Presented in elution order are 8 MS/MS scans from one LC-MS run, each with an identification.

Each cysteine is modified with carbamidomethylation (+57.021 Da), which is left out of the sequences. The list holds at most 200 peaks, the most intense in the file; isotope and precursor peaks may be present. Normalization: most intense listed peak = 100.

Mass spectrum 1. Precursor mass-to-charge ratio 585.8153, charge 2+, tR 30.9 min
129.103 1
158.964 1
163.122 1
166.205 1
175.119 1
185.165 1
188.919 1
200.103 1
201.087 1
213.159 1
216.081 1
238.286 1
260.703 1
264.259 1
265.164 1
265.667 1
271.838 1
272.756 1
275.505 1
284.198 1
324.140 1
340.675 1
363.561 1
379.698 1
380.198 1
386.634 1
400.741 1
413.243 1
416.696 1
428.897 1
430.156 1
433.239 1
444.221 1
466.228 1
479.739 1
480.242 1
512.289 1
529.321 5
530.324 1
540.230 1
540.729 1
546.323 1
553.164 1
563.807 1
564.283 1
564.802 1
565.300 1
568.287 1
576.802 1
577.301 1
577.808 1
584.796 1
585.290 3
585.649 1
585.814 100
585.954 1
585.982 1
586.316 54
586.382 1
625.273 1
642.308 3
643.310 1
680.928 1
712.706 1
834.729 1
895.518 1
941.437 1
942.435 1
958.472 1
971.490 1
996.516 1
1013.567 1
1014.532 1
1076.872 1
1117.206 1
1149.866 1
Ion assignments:
* 175.119 = y1 +R
* 529.321 = y4 +PTR
* 379.698 = y6²⁺ +ND
* 444.221 = y7²⁺ +E
* 958.472 = y8 +A
* 479.739 = y8²⁺
* 213.159 = b2 +LV
* 284.198 = b3 +A
* 413.243 = b4 +E
* 642.308 = b6 +ND
* 996.516 = b9 +PTR
* 512.289 = y4-NH3
* 941.437 = y8-NH3
* 185.165 = a2
* 577.301 = parent-NH3²⁺
* 585.814 = parent²⁺
* 201.087 = internal-AE
* 430.156 = internal-AEND
* 380.198 = y6²⁺ 13C
* 480.242 = y8²⁺ 13C
* 530.324 = y4 13C
* 577.808 = parent-NH3²⁺ 13C
* 586.316 = parent²⁺ 13C
* 643.310 = b6 13C
* 942.435 = y8-NH3 13C
Shortlist:
1. LVAENDPTRR (firm, 99%)

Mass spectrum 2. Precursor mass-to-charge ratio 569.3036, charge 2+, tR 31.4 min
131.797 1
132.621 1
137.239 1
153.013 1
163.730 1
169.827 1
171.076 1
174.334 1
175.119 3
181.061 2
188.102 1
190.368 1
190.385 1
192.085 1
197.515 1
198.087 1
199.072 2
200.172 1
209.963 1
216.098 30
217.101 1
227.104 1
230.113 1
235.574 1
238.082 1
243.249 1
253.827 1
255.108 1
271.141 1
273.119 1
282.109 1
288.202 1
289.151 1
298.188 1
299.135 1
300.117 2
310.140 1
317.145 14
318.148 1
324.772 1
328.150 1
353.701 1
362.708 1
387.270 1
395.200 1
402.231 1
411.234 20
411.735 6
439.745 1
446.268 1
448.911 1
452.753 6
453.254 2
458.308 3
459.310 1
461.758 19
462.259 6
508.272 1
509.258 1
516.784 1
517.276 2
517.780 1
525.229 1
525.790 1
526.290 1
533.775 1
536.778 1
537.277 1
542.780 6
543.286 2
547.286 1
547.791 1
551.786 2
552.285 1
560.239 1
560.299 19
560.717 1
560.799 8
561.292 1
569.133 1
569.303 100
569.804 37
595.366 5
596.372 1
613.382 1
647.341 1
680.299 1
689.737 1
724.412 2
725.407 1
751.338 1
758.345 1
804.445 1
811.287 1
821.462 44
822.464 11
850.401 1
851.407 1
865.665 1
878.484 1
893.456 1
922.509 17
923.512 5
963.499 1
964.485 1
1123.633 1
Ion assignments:
* 175.119 = y1 +R
* 288.202 = y2 +I
* 387.270 = y3 +V
* 458.308 = y4 +A
* 595.366 = y5 +H
* 298.188 = y5²⁺
* 724.412 = y6 +E
* 362.708 = y6²⁺
* 821.462 = y7 +P
* 411.234 = y7²⁺
* 922.509 = y8 +T
* 461.758 = y8²⁺
* 525.790 = y9²⁺ +Q
* 216.098 = b2 +SQ
* 317.145 = b3 +T
* 680.299 = b6 +PEH
* 751.338 = b7 +A
* 850.401 = b8 +V
* 353.701 = y6-H2O²⁺
* 402.231 = y7-H2O²⁺
* 452.753 = y8-H2O²⁺
* 516.784 = y9-H2O²⁺
* 517.276 = y9-NH3²⁺
* 198.087 = b2-H2O
* 199.072 = b2-NH3
* 299.135 = b3-H2O
* 300.117 = b3-NH3
* 525.229 = b5-H2O
* 188.102 = a2
* 289.151 = a3
* 560.299 = parent-H2O²⁺
* 569.303 = parent²⁺
* 227.104 = internal-PE
* 230.113 = internal-QT
* 310.140 = internal-TPE-H2O
* 328.150 = internal-TPE
* 217.101 = b2 13C
* 318.148 = b3 13C
* 411.735 = y7²⁺ 13C
* 453.254 = y8-H2O²⁺ 13C
* 459.310 = y4 13C
* 462.259 = y8²⁺ 13C
* 517.780 = y9-NH3²⁺ 13C
* 526.290 = y9²⁺ 13C
* 560.799 = parent-H2O²⁺ 13C
* 569.804 = parent²⁺ 13C
* 596.372 = y5 13C
* 822.464 = y7 13C
* 851.407 = b8 13C
* 923.512 = y8 13C
Shortlist:
1. SQTPEHAVIR (firm, 99%)

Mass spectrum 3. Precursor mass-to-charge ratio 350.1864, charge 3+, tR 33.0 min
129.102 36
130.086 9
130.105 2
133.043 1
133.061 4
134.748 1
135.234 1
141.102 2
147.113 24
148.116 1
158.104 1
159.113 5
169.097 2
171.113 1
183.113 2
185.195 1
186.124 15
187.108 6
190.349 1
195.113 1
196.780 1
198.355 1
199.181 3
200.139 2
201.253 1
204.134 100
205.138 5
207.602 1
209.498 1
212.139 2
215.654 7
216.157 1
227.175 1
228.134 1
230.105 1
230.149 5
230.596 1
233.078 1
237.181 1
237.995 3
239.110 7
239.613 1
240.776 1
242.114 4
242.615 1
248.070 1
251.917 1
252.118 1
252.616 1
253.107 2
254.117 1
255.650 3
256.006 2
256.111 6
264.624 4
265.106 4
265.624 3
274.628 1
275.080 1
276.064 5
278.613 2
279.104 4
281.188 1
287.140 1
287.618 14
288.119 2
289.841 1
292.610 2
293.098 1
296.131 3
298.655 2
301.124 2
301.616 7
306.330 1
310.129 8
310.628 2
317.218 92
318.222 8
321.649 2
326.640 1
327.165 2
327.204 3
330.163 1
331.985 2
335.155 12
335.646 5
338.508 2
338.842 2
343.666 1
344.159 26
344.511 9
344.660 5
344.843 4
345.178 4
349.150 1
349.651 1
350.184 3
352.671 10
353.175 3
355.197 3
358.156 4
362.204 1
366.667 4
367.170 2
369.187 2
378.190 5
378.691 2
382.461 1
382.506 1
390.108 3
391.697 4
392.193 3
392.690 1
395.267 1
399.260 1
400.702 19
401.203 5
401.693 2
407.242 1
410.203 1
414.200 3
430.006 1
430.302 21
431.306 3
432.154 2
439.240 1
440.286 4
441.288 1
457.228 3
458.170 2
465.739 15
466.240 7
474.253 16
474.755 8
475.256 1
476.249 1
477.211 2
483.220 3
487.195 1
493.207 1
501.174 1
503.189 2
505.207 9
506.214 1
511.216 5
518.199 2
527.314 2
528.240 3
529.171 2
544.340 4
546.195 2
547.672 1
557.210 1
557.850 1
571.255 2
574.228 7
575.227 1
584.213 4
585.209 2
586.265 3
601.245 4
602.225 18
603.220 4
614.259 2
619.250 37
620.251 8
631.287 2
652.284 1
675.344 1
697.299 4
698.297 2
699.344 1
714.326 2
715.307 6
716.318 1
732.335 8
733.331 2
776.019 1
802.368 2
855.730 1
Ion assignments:
* 147.113 = y1 +K
* 204.134 = y2 +G
* 317.218 = y3 +L
* 159.113 = y3²⁺
* 430.302 = y4 +L
* 215.654 = y4²⁺
* 544.340 = y5 +N
* 410.203 = y7²⁺ +DC
* 474.253 = y8²⁺ +K
* 230.149 = b2 +TK
* 505.207 = b4 +DC
* 253.107 = b4²⁺
* 619.250 = b5 +N
* 310.129 = b5²⁺
* 732.335 = b6 +L
* 366.667 = b6²⁺
* 129.102 = y1-H2O
* 130.086 = y1-NH3
* 186.124 = y2-H2O
* 187.108 = y2-NH3
* 527.314 = y5-NH3
* 802.368 = y7-NH3
* 401.693 = y7-NH3²⁺
* 465.739 = y8-NH3²⁺
* 212.139 = b2-H2O
* 327.165 = b3-H2O
* 487.195 = b4-H2O
* 601.245 = b5-H2O
* 602.225 = b5-NH3
* 301.124 = b5-H2O²⁺
* 301.616 = b5-NH3²⁺
* 714.326 = b6-H2O
* 715.307 = b6-NH3
* 358.156 = b6-NH3²⁺
* 477.211 = a4
* 344.511 = parent-NH3³⁺
* 350.184 = parent³⁺
* 171.113 = internal-LG
* 199.181 = internal-LL-CO
* 200.139 = internal-NL-CO
* 227.175 = internal-LL
* 228.134 = internal-NL
* 248.070 = internal-DC-CO
* 275.080 = internal-CN
* 276.064 = internal-DC
* 390.108 = internal-DCN
* 503.189 = internal-DCNL
* 518.199 = internal-KDCN
* 133.043 = Imm-C(cam)
* 130.105 = y1-H2O 13C
* 148.116 = y1 13C
* 205.138 = y2 13C
* 216.157 = y4²⁺ 13C
* 310.628 = b5²⁺ 13C
* 318.222 = y3 13C
* 344.843 = parent-NH3³⁺ 13C
* 345.178 = parent-NH3³⁺ 13C2
* 367.170 = b6²⁺ 13C
* 431.306 = y4 13C
* 466.240 = y8-NH3²⁺ 13C
* 474.755 = y8²⁺ 13C
* 475.256 = y8²⁺ 13C2
* 506.214 = b4 13C
* 620.251 = b5 13C
Shortlist:
1. TKDCNLLGK (firm, 99%)

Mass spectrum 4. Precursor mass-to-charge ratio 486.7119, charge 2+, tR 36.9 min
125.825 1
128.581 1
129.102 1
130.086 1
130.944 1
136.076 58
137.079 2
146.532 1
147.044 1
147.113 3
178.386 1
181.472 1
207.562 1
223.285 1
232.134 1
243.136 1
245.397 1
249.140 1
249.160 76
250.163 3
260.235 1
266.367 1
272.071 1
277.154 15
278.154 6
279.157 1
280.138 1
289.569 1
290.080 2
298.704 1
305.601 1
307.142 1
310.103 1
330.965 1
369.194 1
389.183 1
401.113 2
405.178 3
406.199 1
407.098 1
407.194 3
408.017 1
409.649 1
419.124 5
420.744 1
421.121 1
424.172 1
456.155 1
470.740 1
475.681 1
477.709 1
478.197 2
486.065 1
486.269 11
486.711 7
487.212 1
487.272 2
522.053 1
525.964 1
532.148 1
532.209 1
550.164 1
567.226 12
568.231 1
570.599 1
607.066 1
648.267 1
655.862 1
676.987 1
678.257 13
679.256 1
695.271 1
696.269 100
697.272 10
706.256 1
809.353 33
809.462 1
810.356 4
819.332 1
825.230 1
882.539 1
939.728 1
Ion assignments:
* 147.113 = y1 +K
* 278.154 = y2 +M
* 407.194 = y3 +E
* 567.226 = y4 +C
* 696.269 = y5 +E
* 809.353 = y6 +I
* 405.178 = y6²⁺
* 277.154 = b2 +YI
* 406.199 = b3 +E
* 695.271 = b5 +CE
* 129.102 = y1-H2O
* 130.086 = y1-NH3
* 389.183 = y3-H2O
* 678.257 = y5-H2O
* 249.160 = a2
* 477.709 = parent-H2O²⁺
* 478.197 = parent-NH3²⁺
* 486.711 = parent²⁺
* 272.071 = internal-EC-H2O
* 290.080 = internal-EC
* 401.113 = internal-ECE-H2O
* 419.124 = internal-ECE
* 421.121 = internal-CEM
* 532.209 = internal-IECE
* 550.164 = internal-ECEM
* 136.076 = Imm-Y
* 137.079 = Imm-Y 13C
* 250.163 = a2 13C
* 279.157 = y2 13C
* 487.212 = parent²⁺ 13C
* 568.231 = y4 13C
* 679.256 = y5-H2O 13C
* 697.272 = y5 13C
* 810.356 = y6 13C
Shortlist:
1. YIECEMK (firm, 99%)

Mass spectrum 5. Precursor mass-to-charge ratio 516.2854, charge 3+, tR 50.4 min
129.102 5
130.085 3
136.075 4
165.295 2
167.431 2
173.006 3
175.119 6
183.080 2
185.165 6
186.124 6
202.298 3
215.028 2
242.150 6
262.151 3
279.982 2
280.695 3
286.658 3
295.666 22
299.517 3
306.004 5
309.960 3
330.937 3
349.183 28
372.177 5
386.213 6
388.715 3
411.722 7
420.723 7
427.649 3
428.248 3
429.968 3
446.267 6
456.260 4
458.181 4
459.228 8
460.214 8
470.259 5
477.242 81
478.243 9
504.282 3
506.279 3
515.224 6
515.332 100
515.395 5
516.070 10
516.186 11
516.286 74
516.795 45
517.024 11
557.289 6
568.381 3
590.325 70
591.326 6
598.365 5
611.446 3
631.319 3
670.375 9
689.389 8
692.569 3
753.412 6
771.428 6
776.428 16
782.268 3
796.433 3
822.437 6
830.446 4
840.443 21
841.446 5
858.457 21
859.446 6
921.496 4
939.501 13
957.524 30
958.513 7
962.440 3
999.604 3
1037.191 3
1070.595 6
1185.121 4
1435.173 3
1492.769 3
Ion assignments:
* 175.119 = y1 +R
* 262.151 = y2 +S
* 349.183 = y3 +S
* 477.242 = y4 +Q
* 590.325 = y5 +I
* 295.666 = y5²⁺
* 689.389 = y6 +V
* 776.428 = y7 +S
* 388.715 = y7²⁺
* 186.124 = b2 +GK
* 428.248 = b4 +IE
* 557.289 = b5 +E
* 670.375 = b6 +L
* 771.428 = b7 +T
* 386.213 = b7²⁺
* 858.457 = b8 +S
* 957.524 = b9 +V
* 1070.595 = b10 +I
* 459.228 = y4-H2O
* 460.214 = y4-NH3
* 286.658 = y5-H2O²⁺
* 753.412 = b7-H2O
* 840.443 = b8-H2O
* 420.723 = b8-H2O²⁺
* 939.501 = b9-H2O
* 470.259 = b9-H2O²⁺
* 516.286 = parent³⁺
* 242.150 = internal-IQ
* 372.177 = internal-IEE
* 478.243 = y4 13C
* 591.326 = y5 13C
* 841.446 = b8-H2O 13C
Shortlist:
1. GKIEELTSVIQSSR (firm, 99%)

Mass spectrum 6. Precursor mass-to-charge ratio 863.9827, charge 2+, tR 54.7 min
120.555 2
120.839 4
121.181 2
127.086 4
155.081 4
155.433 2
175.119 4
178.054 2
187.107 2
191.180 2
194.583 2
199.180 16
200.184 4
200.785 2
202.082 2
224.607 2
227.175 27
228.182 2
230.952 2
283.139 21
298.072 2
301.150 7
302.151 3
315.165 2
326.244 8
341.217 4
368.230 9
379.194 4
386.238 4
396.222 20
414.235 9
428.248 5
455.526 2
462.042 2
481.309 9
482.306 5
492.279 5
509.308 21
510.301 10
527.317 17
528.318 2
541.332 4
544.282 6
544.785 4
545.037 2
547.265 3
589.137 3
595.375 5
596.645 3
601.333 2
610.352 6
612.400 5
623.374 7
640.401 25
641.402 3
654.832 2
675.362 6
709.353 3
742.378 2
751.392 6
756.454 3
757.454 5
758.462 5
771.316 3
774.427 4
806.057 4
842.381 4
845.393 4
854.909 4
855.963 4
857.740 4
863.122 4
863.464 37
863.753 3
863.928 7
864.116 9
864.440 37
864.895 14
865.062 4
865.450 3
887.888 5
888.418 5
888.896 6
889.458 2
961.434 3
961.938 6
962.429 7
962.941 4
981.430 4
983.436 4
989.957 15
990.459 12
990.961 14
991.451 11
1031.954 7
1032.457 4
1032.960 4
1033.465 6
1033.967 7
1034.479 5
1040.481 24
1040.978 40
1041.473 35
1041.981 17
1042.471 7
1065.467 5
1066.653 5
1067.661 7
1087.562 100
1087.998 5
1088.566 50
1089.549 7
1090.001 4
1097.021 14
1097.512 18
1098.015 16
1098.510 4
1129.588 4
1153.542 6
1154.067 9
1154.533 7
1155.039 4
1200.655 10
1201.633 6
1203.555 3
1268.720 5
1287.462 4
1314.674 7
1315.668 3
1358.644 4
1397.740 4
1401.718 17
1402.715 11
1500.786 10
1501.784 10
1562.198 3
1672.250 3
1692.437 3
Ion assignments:
* 675.362 = y6
* 774.427 = y7 +V
* 889.458 = y8 +D
* 1087.562 = y10 +PT
* 544.282 = y10²⁺
* 1200.655 = y11 +L
* 1314.674 = y12 +N
* 1401.718 = y13 +S
* 1500.786 = y14 +V
* 227.175 = b2 +II
* 326.244 = b3 +V
* 527.317 = b5 +SN
* 640.401 = b6 +L
* 428.248 = y4-NH3
* 742.378 = y14-NH3²⁺
* 509.308 = b5-H2O
* 623.374 = b6-NH3
* 199.180 = a2
* 187.107 = internal-VS
* 202.082 = internal-SN
* 283.139 = internal-VSN-H2O
* 301.150 = internal-VSN
* 315.165 = internal-SNL
* 414.235 = internal-IVSN
* 200.184 = a2 13C
* 528.318 = b5 13C
* 544.785 = y10²⁺ 13C
* 641.402 = b6 13C
* 1088.566 = y10 13C
* 1315.668 = y12 13C
* 1402.715 = y13 13C
* 1501.784 = y14 13C
Shortlist:
1. IIVSNLPTDVTEAQVK (firm, 99%)

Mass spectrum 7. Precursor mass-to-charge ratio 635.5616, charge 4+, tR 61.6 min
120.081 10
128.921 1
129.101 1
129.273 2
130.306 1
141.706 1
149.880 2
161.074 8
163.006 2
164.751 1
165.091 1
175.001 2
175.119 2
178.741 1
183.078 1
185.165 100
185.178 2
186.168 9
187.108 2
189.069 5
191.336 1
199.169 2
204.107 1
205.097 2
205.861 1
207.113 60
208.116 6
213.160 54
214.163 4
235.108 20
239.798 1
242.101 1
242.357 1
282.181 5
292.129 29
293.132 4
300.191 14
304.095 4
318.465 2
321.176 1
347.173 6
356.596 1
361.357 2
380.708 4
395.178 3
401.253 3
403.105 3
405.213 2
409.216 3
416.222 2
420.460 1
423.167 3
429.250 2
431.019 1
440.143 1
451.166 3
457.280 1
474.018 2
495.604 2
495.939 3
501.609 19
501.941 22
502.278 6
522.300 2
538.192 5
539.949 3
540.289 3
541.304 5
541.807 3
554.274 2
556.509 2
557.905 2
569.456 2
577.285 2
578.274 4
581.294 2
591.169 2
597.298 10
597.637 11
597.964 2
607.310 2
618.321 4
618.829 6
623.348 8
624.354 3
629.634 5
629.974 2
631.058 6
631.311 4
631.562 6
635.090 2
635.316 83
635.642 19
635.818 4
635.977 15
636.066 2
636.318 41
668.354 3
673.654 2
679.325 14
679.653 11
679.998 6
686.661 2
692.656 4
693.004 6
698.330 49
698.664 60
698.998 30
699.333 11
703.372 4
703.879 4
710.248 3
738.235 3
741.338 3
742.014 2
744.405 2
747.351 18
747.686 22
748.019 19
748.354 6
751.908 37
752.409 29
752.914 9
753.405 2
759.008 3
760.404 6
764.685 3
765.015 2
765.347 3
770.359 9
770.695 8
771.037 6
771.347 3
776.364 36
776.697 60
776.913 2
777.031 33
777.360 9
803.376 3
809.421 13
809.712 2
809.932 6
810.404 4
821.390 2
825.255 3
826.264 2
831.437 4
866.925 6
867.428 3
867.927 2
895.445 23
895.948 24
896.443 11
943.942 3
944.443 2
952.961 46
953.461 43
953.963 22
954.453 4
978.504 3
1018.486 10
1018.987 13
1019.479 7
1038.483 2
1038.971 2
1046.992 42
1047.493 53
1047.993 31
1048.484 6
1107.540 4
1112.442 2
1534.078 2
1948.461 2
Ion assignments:
* 175.119 = y1 +R
* 409.216 = y3 +YA
* 522.300 = y4 +L
* 623.348 = y5 +T
* 760.404 = y6 +H
* 380.708 = y6²⁺
* 831.437 = y7 +A
* 416.222 = y7²⁺
* 978.504 = y8 +F
* 1107.540 = y9 +E
* 554.274 = y9²⁺
* 618.321 = y10²⁺ +K
* 703.372 = y12²⁺ +AV
* 751.908 = y13²⁺ +P
* 501.609 = y13³⁺
* 809.421 = y14²⁺ +D
* 539.949 = y14³⁺
* 866.925 = y15²⁺ +D
* 895.445 = y16²⁺ +G
* 597.298 = y16³⁺
* 952.961 = y17²⁺ +D
* 1018.486 = y18²⁺ +M
* 679.325 = y18³⁺
* 1046.992 = y19²⁺ +G
* 698.330 = y19³⁺
* 747.351 = y20³⁺ +F
* 776.364 = y21³⁺ +S
* 213.160 = b2 +LV
* 300.191 = b3 +S
* 943.942 = y17-H2O²⁺
* 1038.483 = y19-NH3²⁺
* 282.181 = b3-H2O
* 429.250 = b4-H2O
* 185.165 = a2
* 631.058 = parent-H2O⁴⁺
* 631.311 = parent-NH3⁴⁺
* 161.074 = internal-GM-CO
* 187.108 = internal-VS
* 189.069 = internal-GM
* 205.097 = internal-FG
* 207.113 = internal-SF-CO
* 235.108 = internal-SF
* 292.129 = internal-SFG
* 304.095 = internal-GMD
* 403.105 = internal-DGDD
* 405.213 = internal-KEF
* 423.167 = internal-SFGM
* 451.166 = internal-FGMD
* 120.081 = Imm-F
* 186.168 = a2 13C
* 208.116 = internal-SF-CO 13C
* 214.163 = b2 13C
* 293.132 = internal-SFG 13C
* 501.941 = y13³⁺ 13C
* 502.278 = y13³⁺ 13C2
* 540.289 = y14³⁺ 13C
* 597.637 = y16³⁺ 13C
* 624.354 = y5 13C
* 631.562 = parent-NH3⁴⁺ 13C
* 679.653 = y18³⁺ 13C
* 698.664 = y19³⁺ 13C
* 698.998 = y19³⁺ 13C2
* 699.333 = y19³⁺ 13C3
* 703.879 = y12²⁺ 13C
* 747.686 = y20³⁺ 13C
* 748.019 = y20³⁺ 13C2
* 748.354 = y20³⁺ 13C3
* 752.409 = y13²⁺ 13C
* 752.914 = y13²⁺ 13C2
* 776.697 = y21³⁺ 13C
* 777.031 = y21³⁺ 13C2
* 777.360 = y21³⁺ 13C3
* 867.428 = y15²⁺ 13C
* 867.927 = y15²⁺ 13C2
* 895.948 = y16²⁺ 13C
* 896.443 = y16²⁺ 13C2
* 944.443 = y17-H2O²⁺ 13C
* 953.461 = y17²⁺ 13C
* 953.963 = y17²⁺ 13C2
* 1018.987 = y18²⁺ 13C
* 1047.493 = y19²⁺ 13C
* 1047.993 = y19²⁺ 13C2
Shortlist:
1. LVSFGMDGDDPAVKEFAHTLYAR (firm, 99%)

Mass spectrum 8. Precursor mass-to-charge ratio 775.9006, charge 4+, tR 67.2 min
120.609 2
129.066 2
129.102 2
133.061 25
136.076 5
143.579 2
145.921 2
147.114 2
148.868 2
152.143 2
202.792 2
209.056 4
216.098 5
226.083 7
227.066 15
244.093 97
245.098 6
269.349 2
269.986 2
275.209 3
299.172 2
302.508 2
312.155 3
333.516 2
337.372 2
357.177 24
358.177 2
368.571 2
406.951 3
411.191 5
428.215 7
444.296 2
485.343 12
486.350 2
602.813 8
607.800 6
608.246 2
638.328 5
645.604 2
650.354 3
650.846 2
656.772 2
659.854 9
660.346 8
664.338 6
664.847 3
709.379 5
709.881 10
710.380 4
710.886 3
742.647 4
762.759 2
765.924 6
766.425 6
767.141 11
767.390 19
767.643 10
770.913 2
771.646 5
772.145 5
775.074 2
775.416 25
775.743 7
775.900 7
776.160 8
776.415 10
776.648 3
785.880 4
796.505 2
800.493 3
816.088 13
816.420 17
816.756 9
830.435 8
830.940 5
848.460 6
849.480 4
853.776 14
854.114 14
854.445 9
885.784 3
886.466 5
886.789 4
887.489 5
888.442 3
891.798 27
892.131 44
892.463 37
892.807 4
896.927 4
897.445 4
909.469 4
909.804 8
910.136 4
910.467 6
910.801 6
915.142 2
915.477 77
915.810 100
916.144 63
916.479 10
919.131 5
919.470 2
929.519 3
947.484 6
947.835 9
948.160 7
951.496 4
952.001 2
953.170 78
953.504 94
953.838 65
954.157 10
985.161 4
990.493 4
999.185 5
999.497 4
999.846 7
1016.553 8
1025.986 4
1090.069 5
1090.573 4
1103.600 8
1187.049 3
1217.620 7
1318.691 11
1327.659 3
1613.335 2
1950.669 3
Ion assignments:
* 147.114 = y1 +K
* 275.209 = y2 +K
* 485.343 = y4 +PI
* 800.493 = y7 +SLD
* 929.519 = y8 +E
* 1016.553 = y9 +S
* 1103.600 = y10 +S
* 1217.620 = y11 +N
* 1318.691 = y12 +T
* 659.854 = y12²⁺
* 709.379 = y13²⁺ +V
* 765.924 = y14²⁺ +L
* 830.435 = y15²⁺ +E
* 951.496 = y17²⁺ +EI
* 762.759 = y20³⁺ +ERV
* 816.088 = y21³⁺ +C
* 853.776 = y22³⁺ +L
* 891.798 = y23³⁺ +N
* 915.477 = y24³⁺ +A
* 953.170 = y25³⁺ +L
* 244.093 = b2 +DQ
* 357.177 = b3 +L
* 428.215 = b4 +A
* 785.880 = b13²⁺
* 999.497 = b17²⁺
* 129.102 = y1-H2O
* 650.846 = y12-H2O²⁺
* 226.083 = b2-H2O
* 227.066 = b2-NH3
* 411.191 = b4-NH3
* 990.493 = b17-H2O²⁺
* 216.098 = a2
* 771.646 = parent-NH3⁴⁺
* 775.900 = parent⁴⁺
* 299.172 = internal-LAN
* 245.098 = b2 13C
* 358.177 = b3 13C
* 486.350 = y4 13C
* 766.425 = y14²⁺ 13C
* 816.420 = y21³⁺ 13C
* 816.756 = y21³⁺ 13C2
* 830.940 = y15²⁺ 13C
* 854.114 = y22³⁺ 13C
* 854.445 = y22³⁺ 13C2
* 892.131 = y23³⁺ 13C
* 892.463 = y23³⁺ 13C2
* 915.810 = y24³⁺ 13C
* 916.144 = y24³⁺ 13C2
* 916.479 = y24³⁺ 13C3
* 952.001 = y17²⁺ 13C
* 953.504 = y25³⁺ 13C
* 953.838 = y25³⁺ 13C2
Shortlist:
1. DQLANLCERVEIELVTNSSESLDPIKK (firm, 99%)

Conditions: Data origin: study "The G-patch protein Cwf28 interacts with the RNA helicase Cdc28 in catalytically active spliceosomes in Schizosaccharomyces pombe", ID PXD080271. The sample analysed here came from Schizosaccharomyces pombe. The study asks which proteins associate with the essential fission yeast G-patch protein Cwf28, to place it within the spliceosome. Native Cwf28-containing complexes were isolated by tandem affinity purification from a TAP-tagged strain and identified by LC-MS/MS. Two biological replicates were each measured in technical duplicate, with no control pulldown. Sample details: strain: h- cwf28-TAP::KanMX4; genotype: Cwf28 C-terminally TAP-tagged; material: tandem affinity purification eluate from cells; treatment: bait: Cwf28-TAP; medium: YE + 5S, 32 °C; extract: tandem affinity purification, tryptic digest. Digestion of the proteins employed trypsin. Instrument: LTQ Orbitrap Elite (fragmentation by HCD).